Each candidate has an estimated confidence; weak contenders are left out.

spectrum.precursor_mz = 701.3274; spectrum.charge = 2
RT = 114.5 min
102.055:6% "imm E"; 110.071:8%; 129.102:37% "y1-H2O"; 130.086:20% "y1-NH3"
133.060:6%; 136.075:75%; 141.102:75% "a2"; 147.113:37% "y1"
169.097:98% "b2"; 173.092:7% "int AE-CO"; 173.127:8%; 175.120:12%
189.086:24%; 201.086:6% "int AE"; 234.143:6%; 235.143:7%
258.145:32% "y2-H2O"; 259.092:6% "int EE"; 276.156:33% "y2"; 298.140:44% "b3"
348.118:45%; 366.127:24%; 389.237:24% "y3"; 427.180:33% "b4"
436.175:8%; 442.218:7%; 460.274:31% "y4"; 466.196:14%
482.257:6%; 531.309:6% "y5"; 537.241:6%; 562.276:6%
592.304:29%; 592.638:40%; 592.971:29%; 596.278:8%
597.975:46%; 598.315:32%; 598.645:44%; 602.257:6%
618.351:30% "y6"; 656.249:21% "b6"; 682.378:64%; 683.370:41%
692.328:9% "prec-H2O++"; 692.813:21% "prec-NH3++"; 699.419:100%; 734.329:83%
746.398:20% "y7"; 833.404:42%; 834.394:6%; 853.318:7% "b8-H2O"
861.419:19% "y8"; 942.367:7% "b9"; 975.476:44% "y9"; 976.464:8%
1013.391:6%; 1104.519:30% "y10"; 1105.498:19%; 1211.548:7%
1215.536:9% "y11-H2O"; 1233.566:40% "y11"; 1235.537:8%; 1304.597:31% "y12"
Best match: PAEENDQSAALEK (99%)
PTMs: none
Elemental formula: C57H92N16O25
Calculated mass: 1400.6420 Da
Cleavages seen: 12 of 12
Source protein: Exportin-T (XPOT, O43592)
Position in protein: 779-791
Organism: Homo sapiens
Neutral mass: 1400.640 Da
Residues the ladder does not order: none

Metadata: The sample was taken from Homo sapiens. Sample details: extract: multidrug inhibitor bead kinase enrichment; method: 2 m monolithic silica-C18 column, Q Exactive. Proteolytic enzyme: trypsin. Fragmentation was carried out by HCD.